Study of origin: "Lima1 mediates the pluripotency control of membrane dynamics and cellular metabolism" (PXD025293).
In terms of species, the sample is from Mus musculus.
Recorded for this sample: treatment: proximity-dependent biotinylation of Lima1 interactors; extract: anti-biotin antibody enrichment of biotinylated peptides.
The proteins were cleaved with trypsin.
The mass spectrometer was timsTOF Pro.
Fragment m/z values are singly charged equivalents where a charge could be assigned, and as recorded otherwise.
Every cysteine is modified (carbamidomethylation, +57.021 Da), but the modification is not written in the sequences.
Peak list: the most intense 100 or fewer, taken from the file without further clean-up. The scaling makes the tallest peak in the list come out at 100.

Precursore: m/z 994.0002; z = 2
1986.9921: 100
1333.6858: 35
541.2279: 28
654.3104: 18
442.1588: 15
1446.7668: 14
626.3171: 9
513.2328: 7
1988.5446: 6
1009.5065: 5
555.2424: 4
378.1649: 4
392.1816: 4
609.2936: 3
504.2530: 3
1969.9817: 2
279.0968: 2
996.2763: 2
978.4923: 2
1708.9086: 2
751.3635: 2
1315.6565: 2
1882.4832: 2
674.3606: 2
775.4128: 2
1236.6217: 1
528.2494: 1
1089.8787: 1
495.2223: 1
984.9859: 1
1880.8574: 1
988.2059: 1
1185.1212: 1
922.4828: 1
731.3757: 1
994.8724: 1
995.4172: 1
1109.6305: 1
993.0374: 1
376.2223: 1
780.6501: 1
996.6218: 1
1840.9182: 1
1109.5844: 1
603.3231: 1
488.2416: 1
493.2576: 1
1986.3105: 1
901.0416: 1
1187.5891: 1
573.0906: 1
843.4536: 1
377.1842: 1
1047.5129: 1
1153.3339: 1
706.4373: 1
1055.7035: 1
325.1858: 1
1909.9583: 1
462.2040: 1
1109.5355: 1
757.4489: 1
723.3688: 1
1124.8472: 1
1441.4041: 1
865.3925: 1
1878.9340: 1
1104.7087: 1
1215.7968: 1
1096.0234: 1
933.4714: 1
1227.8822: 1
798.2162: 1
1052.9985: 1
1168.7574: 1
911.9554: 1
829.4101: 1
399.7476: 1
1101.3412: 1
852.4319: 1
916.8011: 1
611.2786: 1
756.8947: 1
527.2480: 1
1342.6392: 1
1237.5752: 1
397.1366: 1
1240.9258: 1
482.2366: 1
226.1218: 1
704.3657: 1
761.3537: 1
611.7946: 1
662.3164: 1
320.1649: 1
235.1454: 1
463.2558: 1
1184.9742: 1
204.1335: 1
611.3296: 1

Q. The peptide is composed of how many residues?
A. Its length is 17 residues.

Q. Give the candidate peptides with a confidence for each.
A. YDYVLPQVSFTAVGYHK
Match confidence: confident

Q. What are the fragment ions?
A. [(279.0968, "b2"), (325.1858, "internal PQV"), (376.2223, "internal YVL"), (378.1649, "internal DYV"), (442.1588, "b3"), (504.2530, "y4"), (513.2328, "a4"), (541.2279, "b4"), (603.3231, "y5"), (626.3171, "a5"), (654.3104, "b5"), (674.3606, "y6"), (723.3688, "a6"), (751.3635, "b6"), (775.4128, "y7"), (922.4828, "y8"), (978.4923, "b8"), (984.9859, "prec-H2O++"), (1009.5065, "y9"), (1047.5129, "b9-H2O"), (1236.6217, "y11"), (1333.6858, "y12"), (1446.7668, "y13"), (1708.9086, "y15"), (1986.9921, "prec")]

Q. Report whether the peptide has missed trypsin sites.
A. There are none.